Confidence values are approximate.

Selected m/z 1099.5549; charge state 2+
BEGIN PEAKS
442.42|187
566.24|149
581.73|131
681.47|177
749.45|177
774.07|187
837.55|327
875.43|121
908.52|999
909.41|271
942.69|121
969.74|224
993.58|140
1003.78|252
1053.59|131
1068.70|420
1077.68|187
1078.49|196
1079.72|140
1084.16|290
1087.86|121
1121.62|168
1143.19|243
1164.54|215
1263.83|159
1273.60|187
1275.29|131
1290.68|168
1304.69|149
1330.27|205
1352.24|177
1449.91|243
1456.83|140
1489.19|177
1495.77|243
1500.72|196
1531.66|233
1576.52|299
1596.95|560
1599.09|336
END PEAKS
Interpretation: GVSASSIFDANAGIALDDTFVK (prob. 90%)
Backbone bonds with an ion: 7 of 21; Observed mass: 2197.095 Da; Stretches of unproven order: G1-A4, S5-I7, D9-A10, N11-A12, G13-I14, L16-K22
Fragment ions: 837.55 -> y(7), 908.52 -> y(8), 1078.49 -> y(10), 1263.83 -> y(12), 1449.91 -> y(14), 1596.95 -> y(15), 942.69 -> y(18)^2+, 749.45 -> b(8), 1290.68 -> b(14), 1273.60 -> b(14)-NH3, 1456.83 -> b(16)-H2O, 909.41 -> y(8) isotope

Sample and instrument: The study covers Bathymodiolus thermophilus and Bathymodiolus azoricus. Cleaved with trypsin. Fragment m/z values are accurate only to about 0.5.